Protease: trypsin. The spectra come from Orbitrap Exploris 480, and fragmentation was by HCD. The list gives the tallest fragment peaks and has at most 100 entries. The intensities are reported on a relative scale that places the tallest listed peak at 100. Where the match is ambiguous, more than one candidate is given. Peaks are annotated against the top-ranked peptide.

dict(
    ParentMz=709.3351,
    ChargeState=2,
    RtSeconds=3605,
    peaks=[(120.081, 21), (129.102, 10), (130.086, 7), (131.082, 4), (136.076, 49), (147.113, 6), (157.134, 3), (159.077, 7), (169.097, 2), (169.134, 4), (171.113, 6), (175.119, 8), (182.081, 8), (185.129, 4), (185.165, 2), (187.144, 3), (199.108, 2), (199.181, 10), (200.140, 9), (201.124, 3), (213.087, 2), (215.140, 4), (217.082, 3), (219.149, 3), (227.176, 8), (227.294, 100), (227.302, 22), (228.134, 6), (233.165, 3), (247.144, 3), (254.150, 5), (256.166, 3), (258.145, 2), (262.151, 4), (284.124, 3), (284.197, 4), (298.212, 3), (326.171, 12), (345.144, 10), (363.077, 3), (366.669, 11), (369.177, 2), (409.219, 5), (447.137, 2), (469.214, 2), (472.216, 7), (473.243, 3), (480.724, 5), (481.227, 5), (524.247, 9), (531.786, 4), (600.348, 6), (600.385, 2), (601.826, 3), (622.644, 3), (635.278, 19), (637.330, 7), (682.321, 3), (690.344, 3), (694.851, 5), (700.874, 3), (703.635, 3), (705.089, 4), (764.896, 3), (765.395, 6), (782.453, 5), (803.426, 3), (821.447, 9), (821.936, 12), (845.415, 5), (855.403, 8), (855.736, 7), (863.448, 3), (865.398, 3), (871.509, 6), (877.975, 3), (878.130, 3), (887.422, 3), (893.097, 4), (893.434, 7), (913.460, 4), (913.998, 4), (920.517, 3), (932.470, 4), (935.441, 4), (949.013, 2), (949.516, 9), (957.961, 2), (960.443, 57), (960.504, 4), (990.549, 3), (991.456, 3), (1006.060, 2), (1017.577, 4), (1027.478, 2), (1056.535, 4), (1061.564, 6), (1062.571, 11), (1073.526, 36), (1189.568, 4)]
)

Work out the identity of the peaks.
182.081: y1 +Y, 345.144: y2 +Y, 472.216: b4, 635.278: b5 +Y, 366.669: b6²⁺ +P, 845.415: b7 +I, 960.443: b8 +D, 480.724: b8²⁺, 1073.526: b9 +L, 326.171: internal PID, 136.076: Imm-Y, 481.227: b8²⁺ isotope

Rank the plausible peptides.
RAEDYPIDLYY (prob. 0.99)